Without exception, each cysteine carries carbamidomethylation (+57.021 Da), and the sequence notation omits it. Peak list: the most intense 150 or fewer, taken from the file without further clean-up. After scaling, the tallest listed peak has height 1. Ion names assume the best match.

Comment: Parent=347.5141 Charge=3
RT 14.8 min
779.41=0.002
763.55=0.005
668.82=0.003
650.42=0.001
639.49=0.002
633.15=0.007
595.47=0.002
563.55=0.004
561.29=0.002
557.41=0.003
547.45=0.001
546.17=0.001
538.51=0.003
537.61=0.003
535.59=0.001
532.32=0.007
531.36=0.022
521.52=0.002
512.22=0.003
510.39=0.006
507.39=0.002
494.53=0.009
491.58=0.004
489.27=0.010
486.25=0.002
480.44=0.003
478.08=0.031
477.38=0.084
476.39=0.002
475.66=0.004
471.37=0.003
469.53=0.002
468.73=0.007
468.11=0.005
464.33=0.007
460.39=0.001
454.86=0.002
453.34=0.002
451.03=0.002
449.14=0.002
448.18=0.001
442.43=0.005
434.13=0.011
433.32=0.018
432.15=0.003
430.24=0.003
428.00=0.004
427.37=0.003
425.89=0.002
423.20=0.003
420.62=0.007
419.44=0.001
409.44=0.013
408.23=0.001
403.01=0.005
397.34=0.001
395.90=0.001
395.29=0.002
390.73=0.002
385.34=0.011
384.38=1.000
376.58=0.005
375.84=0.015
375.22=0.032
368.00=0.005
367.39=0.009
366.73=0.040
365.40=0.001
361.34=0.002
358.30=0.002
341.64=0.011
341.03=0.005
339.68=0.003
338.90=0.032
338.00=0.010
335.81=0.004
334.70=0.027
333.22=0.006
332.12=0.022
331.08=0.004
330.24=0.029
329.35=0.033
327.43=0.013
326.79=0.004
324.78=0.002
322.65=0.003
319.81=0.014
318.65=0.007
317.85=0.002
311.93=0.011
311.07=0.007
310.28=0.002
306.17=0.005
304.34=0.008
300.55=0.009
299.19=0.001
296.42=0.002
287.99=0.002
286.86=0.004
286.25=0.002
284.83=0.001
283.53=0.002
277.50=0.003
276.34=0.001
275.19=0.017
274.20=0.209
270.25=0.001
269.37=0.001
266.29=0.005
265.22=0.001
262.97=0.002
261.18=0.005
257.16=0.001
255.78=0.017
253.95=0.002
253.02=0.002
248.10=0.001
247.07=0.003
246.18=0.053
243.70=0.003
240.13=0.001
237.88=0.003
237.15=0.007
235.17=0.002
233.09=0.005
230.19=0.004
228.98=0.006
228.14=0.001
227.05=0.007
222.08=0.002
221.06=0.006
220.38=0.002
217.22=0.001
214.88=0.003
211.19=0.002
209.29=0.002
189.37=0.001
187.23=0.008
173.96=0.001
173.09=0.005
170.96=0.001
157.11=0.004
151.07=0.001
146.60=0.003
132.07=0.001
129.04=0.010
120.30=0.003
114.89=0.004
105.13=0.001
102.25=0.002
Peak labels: 375.22: y3 +NNK | 531.36: y5 +GV | 334.70: y6^2+ +H | 384.38: y7^2+ +V | 477.38: y8^2+ +W | 274.20: b2 +SW | 246.18: a2 | 532.32: y5 13C
Suggested sequence: SWVHGVNNK
Assignment confidence: secure, 99%
Modifications: none
Chemical formula: C46H69N15O13
Monoisotopic mass: 1039.5199 Da
Error: +0.5 ppm
Intensity explained: 66%
Cleavages seen: 5 of 8
Neutral mass: 1039.520 Da

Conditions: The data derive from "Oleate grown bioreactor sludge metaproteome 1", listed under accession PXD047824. Conditions of this sample: organism: bioreactor sludge microbial community; material: anaerobic bioreactor sludge; treatment: oleate (C18:1); medium: oleate; extract: SDS-PAGE gel fraction, trypsin digest; method: nanoLC-MS/MS, LTQ-Orbitrap. Proteins were subjected to digestion with trypsin. Fragmentation technique: CID. MS2 resolution: low (0.5 m/z tolerance).